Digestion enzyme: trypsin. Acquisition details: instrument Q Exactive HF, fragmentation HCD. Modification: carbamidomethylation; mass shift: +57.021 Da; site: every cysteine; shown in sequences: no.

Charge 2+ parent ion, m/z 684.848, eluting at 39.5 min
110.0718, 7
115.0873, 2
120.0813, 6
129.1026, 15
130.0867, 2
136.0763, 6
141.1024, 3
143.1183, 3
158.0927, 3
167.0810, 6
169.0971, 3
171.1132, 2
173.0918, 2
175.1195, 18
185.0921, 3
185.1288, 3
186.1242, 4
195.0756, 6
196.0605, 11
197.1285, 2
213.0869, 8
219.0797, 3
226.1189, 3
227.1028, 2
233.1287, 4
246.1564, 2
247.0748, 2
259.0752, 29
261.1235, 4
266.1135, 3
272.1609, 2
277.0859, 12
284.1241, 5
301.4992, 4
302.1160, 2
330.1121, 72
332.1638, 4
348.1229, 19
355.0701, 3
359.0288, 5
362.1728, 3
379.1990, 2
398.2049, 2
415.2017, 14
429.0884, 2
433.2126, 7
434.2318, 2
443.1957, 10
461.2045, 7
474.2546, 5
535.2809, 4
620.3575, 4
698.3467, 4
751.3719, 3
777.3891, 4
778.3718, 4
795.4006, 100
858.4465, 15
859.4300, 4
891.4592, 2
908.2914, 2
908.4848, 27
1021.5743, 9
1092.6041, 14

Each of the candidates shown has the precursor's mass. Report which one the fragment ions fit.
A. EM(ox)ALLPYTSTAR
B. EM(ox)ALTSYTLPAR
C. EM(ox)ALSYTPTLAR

A fits best. Matched fragment ions of the b and y series: 13 for A, 8 for B and 8 for C.

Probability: 99%
Annotation:
| m/z | ion |
|---|---|
| 136.0763 | Imm-Y |
| 158.0927 | y1-NH3 |
| 173.0918 | int. TA |
| 175.1195 | y1 |
| 185.1288 | int. AL |
| 213.0869 | b2-CH4SO |
| 219.0797 | int. M(ox)A |
| 233.1287 | int. PY-CO |
| 246.1564 | y2 |
| 259.0752 | b2-H2O |
| 261.1235 | int. PY |
| 277.0859 | b2 |
| 284.1241 | b3-CH4SO |
| 330.1121 | b3-H2O |
| 332.1638 | int. M(ox)AL |
| 348.1229 | b3 |
| 362.1728 | int. PYT |
| 398.2049 | y7^2 |
| 433.2126 | a4 |
| 434.2318 | y4 |
| 443.1957 | b4-H2O |
| 461.2045 | b4 |
| 535.2809 | y5 |
| 698.3467 | y6 |
| 777.3891 | y7-H2O |
| 778.3718 | y7-NH3 |
| 795.4006 | y7 |
| 891.4592 | y8-NH3 |
| 908.4848 | y8 |
| 1021.5743 | y9 |
| 1092.6041 | y10 |